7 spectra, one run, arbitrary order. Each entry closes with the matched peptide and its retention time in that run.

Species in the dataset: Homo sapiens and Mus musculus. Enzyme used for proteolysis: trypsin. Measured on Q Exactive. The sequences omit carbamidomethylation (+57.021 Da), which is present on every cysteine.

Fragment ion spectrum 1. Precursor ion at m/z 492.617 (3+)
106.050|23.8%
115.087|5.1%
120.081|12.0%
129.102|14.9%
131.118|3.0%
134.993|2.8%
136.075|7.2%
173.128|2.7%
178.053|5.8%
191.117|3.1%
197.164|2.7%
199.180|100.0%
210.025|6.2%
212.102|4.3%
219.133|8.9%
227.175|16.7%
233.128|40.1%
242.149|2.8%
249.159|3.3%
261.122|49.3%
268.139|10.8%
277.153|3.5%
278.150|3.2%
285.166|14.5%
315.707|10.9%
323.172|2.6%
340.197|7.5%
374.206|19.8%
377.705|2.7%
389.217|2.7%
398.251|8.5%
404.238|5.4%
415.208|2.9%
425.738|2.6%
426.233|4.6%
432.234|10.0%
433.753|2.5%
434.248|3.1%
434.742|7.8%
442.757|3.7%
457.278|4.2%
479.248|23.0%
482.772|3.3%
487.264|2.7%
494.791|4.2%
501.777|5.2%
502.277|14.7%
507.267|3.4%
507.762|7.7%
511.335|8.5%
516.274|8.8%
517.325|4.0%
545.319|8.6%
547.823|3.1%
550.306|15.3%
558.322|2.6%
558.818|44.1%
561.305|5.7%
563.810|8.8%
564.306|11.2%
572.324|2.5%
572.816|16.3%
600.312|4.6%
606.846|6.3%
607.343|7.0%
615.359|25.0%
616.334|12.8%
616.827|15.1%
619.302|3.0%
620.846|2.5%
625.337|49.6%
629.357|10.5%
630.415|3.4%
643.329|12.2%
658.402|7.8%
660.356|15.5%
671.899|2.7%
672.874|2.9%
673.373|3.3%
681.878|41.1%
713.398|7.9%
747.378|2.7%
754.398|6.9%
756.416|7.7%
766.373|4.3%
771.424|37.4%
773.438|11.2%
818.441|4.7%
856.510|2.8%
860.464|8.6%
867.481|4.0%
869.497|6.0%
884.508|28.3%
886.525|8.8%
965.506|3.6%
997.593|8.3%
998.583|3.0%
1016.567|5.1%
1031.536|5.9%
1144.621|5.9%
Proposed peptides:
* LLQRFPNKPYLS - very strong, 99%
Ions assigned: y1 +S = 106.050, y2 +L = 219.133, y4 +PY = 479.248, y5 +K = 607.343, y7 +PN = 818.441, y8 +F = 965.506, y9 2+ +R = 561.305, y10 2+ +Q = 625.337, y11 2+ +L = 681.878, b2 +LL = 227.175, b4 +QR = 511.335, b5 +F = 658.402, b7 +PN = 869.497, b8 +K = 997.593, b9 2+ +P = 547.823, b10 2+ +Y = 629.357, y10-H2O 2+ = 616.334, y10-NH3 2+ = 616.827, y11-H2O 2+ = 672.874, b10-NH3 2+ = 620.846, a2 = 199.180, internal PNK = 340.197, internal PYL = 374.206, internal KPY = 389.217, internal LQR = 398.251, internal QRF = 432.234, internal FPNK = 487.264, internal LQRF = 545.319, internal PNKPY = 600.312, internal PNKPYL = 713.398, Imm-F = 120.081, Imm-Y = 136.075, y11-H2O 2+ isotope = 673.373
RT: 87.2 min

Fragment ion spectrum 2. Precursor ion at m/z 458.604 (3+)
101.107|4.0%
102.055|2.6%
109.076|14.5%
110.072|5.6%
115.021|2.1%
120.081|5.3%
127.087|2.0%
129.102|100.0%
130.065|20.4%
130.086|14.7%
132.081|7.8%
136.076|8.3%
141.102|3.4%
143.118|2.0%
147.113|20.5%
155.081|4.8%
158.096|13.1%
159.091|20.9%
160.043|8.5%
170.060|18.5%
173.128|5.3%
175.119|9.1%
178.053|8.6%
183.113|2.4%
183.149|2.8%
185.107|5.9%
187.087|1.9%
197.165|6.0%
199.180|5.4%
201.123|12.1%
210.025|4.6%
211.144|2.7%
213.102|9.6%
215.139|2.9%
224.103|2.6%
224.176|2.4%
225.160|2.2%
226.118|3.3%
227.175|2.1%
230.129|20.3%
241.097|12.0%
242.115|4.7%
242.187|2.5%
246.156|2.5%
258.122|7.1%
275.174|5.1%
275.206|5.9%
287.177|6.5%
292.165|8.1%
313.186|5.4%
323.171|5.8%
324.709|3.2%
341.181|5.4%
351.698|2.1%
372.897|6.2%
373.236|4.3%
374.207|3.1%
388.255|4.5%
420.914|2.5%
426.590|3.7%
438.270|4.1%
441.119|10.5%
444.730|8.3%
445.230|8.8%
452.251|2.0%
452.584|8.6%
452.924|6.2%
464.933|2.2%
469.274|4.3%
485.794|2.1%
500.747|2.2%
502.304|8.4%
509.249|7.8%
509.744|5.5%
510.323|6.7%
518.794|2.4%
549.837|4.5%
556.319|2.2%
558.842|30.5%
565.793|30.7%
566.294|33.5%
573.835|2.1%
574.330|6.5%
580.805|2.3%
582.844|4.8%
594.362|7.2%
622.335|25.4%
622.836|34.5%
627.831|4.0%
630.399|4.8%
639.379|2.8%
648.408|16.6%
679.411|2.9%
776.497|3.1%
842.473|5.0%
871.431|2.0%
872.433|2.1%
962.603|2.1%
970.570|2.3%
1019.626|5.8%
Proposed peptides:
* WAPGSVKPIYKK - very strong, 99%
Ions assigned: y1 +K = 147.113, y2 +K = 275.206, y3 +Y = 438.270, y5 +PI = 648.408, y5 2+ = 324.709, y6 +K = 776.497, y8 +SV = 962.603, y9 +G = 1019.626, y9 2+ = 510.323, y10 2+ +P = 558.842, y10 3+ = 372.897, y11 2+ +A = 594.362, b2 +WA = 258.122, y1-H2O = 129.102, y1-NH3 = 130.086, y10-H2O 2+ = 549.837, a2 = 230.129, prec-NH3 3+ = 452.924, internal PGS-H2O = 224.103, internal APG = 226.118, internal PGS = 242.115, internal PGSV = 341.181, internal PIY = 374.207, internal PGSVK = 469.274, internal KPIY = 502.304, Imm-K = 101.107, Imm-Y = 136.076, Imm-W = 159.091
RT: 60.9 min

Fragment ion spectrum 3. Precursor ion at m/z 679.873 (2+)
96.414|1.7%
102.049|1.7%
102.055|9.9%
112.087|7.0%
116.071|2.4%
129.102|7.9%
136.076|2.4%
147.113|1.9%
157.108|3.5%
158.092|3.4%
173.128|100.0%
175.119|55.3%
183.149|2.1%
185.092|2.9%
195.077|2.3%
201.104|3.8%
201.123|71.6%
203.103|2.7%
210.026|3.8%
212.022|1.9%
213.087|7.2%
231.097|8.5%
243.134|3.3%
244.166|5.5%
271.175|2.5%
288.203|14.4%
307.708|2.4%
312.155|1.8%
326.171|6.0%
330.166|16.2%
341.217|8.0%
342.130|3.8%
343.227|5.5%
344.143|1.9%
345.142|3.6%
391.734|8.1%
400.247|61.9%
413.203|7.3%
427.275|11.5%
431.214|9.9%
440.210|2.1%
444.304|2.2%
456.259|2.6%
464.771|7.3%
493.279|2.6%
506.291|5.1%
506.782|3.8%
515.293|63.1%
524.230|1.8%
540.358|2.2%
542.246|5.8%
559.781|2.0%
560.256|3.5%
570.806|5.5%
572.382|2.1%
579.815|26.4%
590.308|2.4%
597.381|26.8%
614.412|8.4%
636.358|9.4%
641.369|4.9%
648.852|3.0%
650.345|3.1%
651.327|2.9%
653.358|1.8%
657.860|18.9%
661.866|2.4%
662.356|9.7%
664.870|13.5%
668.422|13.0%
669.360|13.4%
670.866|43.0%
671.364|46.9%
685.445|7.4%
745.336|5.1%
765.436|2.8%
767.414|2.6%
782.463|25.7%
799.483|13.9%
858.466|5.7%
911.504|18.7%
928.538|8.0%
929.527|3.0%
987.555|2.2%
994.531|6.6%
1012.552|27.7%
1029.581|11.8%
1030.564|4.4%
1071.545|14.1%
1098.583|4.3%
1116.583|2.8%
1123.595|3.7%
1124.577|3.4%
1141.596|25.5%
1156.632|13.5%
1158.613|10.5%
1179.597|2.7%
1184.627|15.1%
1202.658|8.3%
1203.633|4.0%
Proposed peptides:
* SLETENAGLRLR - very strong, 99%
Ions assigned: y1 +R = 175.119, y2 +L = 288.203, y3 +R = 444.304, y5 +GL = 614.412, y6 +A = 685.445, y6 2+ = 343.227, y7 +N = 799.483, y7 2+ = 400.247, y8 +E = 928.538, y8 2+ = 464.771, y9 +T = 1029.581, y9 2+ = 515.293, y10 +E = 1158.613, y10 2+ = 579.815, y11 2+ +L = 636.358, b2 +SL = 201.123, b3 +E = 330.166, b4 +T = 431.214, b5 +E = 560.256, b7 +NA = 745.336, b10 +GLR = 1071.545, b11 +L = 1184.627, y1-H2O = 157.108, y1-NH3 = 158.092, y2-NH3 = 271.175, y3-NH3 = 427.275, y4-NH3 = 540.358, y5-NH3 = 597.381, y6-NH3 = 668.422, y7-NH3 = 782.463, y7-NH3 2+ = 391.734, y8-NH3 = 911.504, y8-NH3 2+ = 456.259, y9-NH3 = 1012.552, y9-H2O 2+ = 506.291, y9-NH3 2+ = 506.782, y10-NH3 = 1141.596, y10-H2O 2+ = 570.806, b3-H2O = 312.155, b4-H2O = 413.203, b5-H2O = 542.246, a2 = 173.128, a11 = 1156.632, prec-H2O 2+ = 670.866, prec-NH3 2+ = 671.364, internal ET-CO = 203.103, internal ET-H2O = 213.087, internal ET = 231.097, internal LE = 243.134, internal TEN = 345.142, Imm-E = 102.055, Imm-R-NH3 = 112.087
RT: 72.1 min

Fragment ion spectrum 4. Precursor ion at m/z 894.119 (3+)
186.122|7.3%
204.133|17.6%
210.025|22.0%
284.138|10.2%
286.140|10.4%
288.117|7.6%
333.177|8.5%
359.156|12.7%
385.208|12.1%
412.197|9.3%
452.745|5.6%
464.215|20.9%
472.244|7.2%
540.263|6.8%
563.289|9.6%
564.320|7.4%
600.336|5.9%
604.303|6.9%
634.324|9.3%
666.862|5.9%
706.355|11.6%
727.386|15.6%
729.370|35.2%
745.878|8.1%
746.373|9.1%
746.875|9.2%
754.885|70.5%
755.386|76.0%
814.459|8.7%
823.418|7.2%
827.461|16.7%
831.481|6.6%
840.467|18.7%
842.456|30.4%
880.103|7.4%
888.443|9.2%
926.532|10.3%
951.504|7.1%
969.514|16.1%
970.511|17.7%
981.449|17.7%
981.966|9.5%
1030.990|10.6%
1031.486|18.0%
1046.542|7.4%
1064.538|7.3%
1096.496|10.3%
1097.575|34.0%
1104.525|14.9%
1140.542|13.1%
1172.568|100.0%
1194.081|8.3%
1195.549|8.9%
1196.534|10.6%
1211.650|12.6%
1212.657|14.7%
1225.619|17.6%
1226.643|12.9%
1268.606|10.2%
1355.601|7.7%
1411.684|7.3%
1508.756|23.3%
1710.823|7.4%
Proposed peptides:
* IREGMAALQSDPWQQELYRNFK - very strong, 99%
Ions assigned: y4 = 564.320, y5 +Y = 727.386, y6 +L = 840.467, y7 +E = 969.514, y8 +Q = 1097.575, y9 +Q = 1225.619, y10 +W = 1411.684, y10 2+ = 706.355, y11 +P = 1508.756, y11 2+ = 754.885, y13 +SD = 1710.823, b7 = 729.370, b8 +L = 842.456, b9 +Q = 970.511, b11 +SD = 1172.568, b20 2+ = 1194.081, y7-H2O = 951.504, y9-H2O 2+ = 604.303, y11-H2O 2+ = 745.878, y11-NH3 2+ = 746.373, y18-NH3 2+ = 1104.525, a8 = 814.459, prec-NH3 3+ = 888.443, internal PW = 284.138, internal PWQ = 412.197, y11-NH3 2+ isotope = 746.875, y11 2+ isotope = 755.386
RT: 126.7 min

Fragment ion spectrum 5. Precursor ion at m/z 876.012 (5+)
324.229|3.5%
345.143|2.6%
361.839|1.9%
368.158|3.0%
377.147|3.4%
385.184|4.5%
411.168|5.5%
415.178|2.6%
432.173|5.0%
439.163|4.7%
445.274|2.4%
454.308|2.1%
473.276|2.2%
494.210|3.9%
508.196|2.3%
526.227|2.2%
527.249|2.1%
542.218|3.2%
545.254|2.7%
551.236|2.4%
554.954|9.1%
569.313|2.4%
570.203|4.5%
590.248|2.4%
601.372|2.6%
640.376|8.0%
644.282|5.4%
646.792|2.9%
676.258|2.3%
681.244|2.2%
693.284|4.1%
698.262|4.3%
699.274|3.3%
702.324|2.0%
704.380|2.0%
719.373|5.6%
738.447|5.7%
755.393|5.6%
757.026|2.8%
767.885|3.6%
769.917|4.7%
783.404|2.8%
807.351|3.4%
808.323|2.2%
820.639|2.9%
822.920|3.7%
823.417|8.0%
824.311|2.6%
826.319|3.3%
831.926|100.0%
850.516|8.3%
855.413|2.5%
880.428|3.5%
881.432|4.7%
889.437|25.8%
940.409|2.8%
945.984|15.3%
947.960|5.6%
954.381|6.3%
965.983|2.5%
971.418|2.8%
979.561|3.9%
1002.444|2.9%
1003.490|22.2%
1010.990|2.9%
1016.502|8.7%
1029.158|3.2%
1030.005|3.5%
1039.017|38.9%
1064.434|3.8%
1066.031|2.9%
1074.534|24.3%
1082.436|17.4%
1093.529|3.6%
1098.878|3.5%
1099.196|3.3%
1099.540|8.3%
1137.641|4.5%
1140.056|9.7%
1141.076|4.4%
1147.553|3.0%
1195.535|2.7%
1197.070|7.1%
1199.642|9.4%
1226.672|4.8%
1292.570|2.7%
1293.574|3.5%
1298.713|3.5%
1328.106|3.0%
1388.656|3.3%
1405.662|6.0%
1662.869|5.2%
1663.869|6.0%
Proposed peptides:
* GSMYMQQQQPLLSTQDFNMAADIDPQNADVYHHRGQLK - very strong, 99%
Ions assigned: y4 = 445.274, y5 +R = 601.372, y6 +H = 738.447, y9 +VYH = 1137.641, y9 2+ = 569.313, y12 2+ +NAD = 719.373, y13 2+ +Q = 783.404, y14 +P = 1662.869, y14 2+ = 831.926, y14 3+ = 554.954, y15 2+ +D = 889.437, y16 2+ +I = 945.984, y17 2+ +D = 1003.490, y18 2+ +A = 1039.017, y19 2+ +A = 1074.534, y20 2+ +M = 1140.056, y21 2+ +N = 1197.070, y23 2+ +DF = 1328.106, y29 3+ = 1098.878, b4 = 439.163, b5 +M = 570.203, b6 +Q = 698.262, b7 +Q = 826.319, b8 +Q = 954.381, b9 +Q = 1082.436, b11 +PL = 1292.570, b12 +L = 1405.662, y14-H2O 2+ = 822.920, y14-NH3 2+ = 823.417, y15-H2O 2+ = 880.428, y18-H2O 2+ = 1030.005, y19-NH3 2+ = 1066.031, b6-NH3 = 681.244, b7-H2O = 808.323, b9-H2O = 1064.434, b12-NH3 = 1388.656, a4 = 411.168, internal PLL = 324.229, internal DFN = 377.147, internal QQQ = 385.184, internal STQD = 432.173, internal PQNAD = 526.227, b11 isotope = 1293.574, y14 isotope = 1663.869
RT: 128.8 min

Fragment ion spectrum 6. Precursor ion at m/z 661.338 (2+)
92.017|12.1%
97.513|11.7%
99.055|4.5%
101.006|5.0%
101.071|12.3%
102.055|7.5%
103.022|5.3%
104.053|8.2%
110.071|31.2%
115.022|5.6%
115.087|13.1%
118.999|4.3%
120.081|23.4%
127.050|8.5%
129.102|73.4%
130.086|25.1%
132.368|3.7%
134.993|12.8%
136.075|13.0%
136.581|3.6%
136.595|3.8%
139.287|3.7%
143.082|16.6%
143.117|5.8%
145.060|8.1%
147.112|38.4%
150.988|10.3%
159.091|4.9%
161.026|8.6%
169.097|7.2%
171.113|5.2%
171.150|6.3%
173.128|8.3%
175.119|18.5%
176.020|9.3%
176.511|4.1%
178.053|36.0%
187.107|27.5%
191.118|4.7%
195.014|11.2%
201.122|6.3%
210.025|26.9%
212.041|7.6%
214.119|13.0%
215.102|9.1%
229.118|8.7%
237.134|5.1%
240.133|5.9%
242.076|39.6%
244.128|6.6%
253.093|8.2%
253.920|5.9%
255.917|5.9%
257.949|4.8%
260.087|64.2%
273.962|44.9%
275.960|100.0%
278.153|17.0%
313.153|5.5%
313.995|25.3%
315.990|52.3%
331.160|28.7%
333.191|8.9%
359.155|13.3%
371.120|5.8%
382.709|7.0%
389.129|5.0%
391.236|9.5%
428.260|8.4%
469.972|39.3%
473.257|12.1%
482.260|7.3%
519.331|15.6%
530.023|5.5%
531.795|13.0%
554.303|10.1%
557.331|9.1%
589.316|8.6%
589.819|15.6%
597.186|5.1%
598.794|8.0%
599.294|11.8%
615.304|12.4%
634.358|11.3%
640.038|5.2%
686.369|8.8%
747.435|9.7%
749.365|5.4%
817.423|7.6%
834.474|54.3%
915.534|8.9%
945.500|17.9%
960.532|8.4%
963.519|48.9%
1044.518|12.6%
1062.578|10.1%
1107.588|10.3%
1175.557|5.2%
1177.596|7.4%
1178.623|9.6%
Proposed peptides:
* GSDVESLDKLMK - very strong, 99%
Ions assigned: y1 +K = 147.112, y2 +M = 278.153, y3 +L = 391.236, y4 +K = 519.331, y5 +D = 634.358, y6 +L = 747.435, y7 +S = 834.474, y8 +E = 963.519, y8 2+ = 482.260, y9 +V = 1062.578, y9 2+ = 531.795, b2 +GS = 145.060, b3 +D = 260.087, b4 +V = 359.155, b10 = 1044.518, b11 +M = 1175.557, y1-H2O = 129.102, y1-NH3 = 130.086, y8-H2O = 945.500, y8-H2O 2+ = 473.257, b2-H2O = 127.050, b3-H2O = 242.076, a4 = 331.160, Imm-E = 102.055, Imm-M = 104.053
RT: 90.1 min

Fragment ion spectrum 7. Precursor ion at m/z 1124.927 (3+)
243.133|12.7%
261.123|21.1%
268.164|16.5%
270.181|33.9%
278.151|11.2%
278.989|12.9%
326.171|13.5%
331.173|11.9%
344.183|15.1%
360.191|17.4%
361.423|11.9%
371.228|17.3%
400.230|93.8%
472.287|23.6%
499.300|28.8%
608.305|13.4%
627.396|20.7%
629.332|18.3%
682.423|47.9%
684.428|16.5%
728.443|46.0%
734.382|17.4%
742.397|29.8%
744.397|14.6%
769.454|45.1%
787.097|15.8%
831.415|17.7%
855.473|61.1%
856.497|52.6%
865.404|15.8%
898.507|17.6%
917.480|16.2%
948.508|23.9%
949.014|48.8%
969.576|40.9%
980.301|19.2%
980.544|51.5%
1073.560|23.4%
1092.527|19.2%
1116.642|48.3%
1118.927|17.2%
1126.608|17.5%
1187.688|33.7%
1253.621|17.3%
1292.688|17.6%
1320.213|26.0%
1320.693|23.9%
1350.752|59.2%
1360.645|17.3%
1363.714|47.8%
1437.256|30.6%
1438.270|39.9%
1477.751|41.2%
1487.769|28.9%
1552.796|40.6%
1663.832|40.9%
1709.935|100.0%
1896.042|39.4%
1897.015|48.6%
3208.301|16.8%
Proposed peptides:
* GVLETFSGTETNKIWPYVYAFLQTKVPQR - very strong, 99%
Ions assigned: y3 +PQR = 400.230, y4 +V = 499.300, y5 +K = 627.396, y6 +T = 728.443, y7 +Q = 856.497, y8 +L = 969.576, y9 +F = 1116.642, y10 +A = 1187.688, y11 +Y = 1350.752, y14 +PYV = 1709.935, y14 2+ = 855.473, y15 +W = 1896.042, y15 2+ = 948.508, y22 2+ = 1320.213, y23 2+ +S = 1363.714, y24 2+ +F = 1437.256, y25 2+ +T = 1487.769, b3 +GVL = 270.181, b7 = 734.382, b14 = 1477.751, b15 +W = 1663.832, b6-H2O = 629.332, prec-H2O 3+ = 1118.927, internal LE = 243.133, internal PY = 261.123, internal LET-H2O = 326.171, internal LET = 344.183, internal PYV = 360.191, y15 2+ isotope = 949.014
RT: 139.5 min